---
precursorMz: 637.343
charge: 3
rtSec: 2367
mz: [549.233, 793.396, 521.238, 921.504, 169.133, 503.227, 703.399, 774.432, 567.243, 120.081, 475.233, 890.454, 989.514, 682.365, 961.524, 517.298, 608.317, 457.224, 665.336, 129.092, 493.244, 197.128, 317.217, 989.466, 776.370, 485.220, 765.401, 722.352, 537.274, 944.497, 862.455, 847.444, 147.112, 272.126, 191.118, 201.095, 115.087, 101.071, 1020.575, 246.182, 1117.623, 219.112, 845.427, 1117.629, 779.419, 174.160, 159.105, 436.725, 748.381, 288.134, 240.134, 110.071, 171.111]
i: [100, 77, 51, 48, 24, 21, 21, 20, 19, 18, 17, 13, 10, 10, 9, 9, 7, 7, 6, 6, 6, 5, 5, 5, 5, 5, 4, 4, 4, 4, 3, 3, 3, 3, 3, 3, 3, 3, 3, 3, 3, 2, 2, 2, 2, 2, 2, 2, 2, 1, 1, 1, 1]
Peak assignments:
a2 101.071
H immonium 110.071
F immonium 120.081
y1 147.112
PV-CO internal 169.133
FA-CO internal 191.118
PV internal 197.128
FA internal 219.112
y2 246.182
AEA internal 272.126
y3 317.217
b9-H2O^2 436.725
y5 517.298
b6 608.317
b7 665.336
y7 703.399
a8 765.401
y8 774.432
b8-NH3 776.370
b8 793.396
a9 862.455
b9 890.454
y9 921.504
a10 961.524
b10 989.514
y10 1020.575
y11 1117.623
Plausible peptides: {"AGQTHLGQPVFASVAEAVK": "confident"}
Mods: none
Calculated monoisotopic mass: 1909.0058 Da
Bond coverage: 11 of 18
Observed mass: 1909.007 Da
Order not shown by the fragments: A1-L6, S13-V14, A15-E16

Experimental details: Proteolytic enzyme: trypsin.